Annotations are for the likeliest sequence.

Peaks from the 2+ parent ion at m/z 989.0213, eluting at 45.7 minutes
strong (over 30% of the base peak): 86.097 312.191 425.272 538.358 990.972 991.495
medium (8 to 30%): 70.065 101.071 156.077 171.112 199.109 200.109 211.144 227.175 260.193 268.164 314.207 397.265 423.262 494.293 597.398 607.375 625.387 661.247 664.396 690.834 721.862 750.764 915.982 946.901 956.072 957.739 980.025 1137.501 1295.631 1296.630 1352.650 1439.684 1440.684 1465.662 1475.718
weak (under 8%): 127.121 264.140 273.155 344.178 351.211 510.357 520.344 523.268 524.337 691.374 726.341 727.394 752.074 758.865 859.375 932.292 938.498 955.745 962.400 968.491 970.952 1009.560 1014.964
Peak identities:
y(2) +IK 260.193
y(3) +Y 423.262
y(8) 968.491
y(11) +PTE 1295.631
y(12) +G 1352.650
y(13) +S 1439.684
y(17)++ 938.498
b(2) +TP 199.109
b(3) +L 312.191
b(4) +I 425.272
b(5) +I 538.358
b(6) +S 625.387
b(10) 1009.560
b(5)-H2O 520.344
b(6)-H2O 607.375
b(7)-H2O 664.396
a(2) 171.112
a(6) 597.398
p-H2O++ 980.025
IIS internal 314.207
immonium P 70.065
immonium L/I 86.097
y(11) isotope 1296.630
y(13) isotope 1440.684
Proposed peptide: TPLIISGPTEESTDIYIK
Confidence: firm
Modified residues: none; Chemical formula: C89H145N19O31; Explained intensity: 44%; Protein match: Protein translocase subunit SecA (secA, G4SYC8); Taxon: Methylotuvimicrobium alcaliphilum

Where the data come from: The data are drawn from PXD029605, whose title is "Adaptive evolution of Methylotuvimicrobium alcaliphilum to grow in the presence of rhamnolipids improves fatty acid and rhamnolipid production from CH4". Sample origin: Methylotuvimicrobium alcaliphilum 20Z. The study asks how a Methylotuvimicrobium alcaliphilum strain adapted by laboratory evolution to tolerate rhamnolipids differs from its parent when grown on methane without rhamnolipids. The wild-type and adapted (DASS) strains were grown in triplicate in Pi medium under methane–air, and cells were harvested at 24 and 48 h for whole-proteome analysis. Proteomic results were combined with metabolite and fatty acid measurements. Conditions of this sample: material: cells; medium: Pi medium with methane. Proteins were subjected to digestion with trypsin. The instrument used was 6550 iFunnel Q-TOF LC/MS.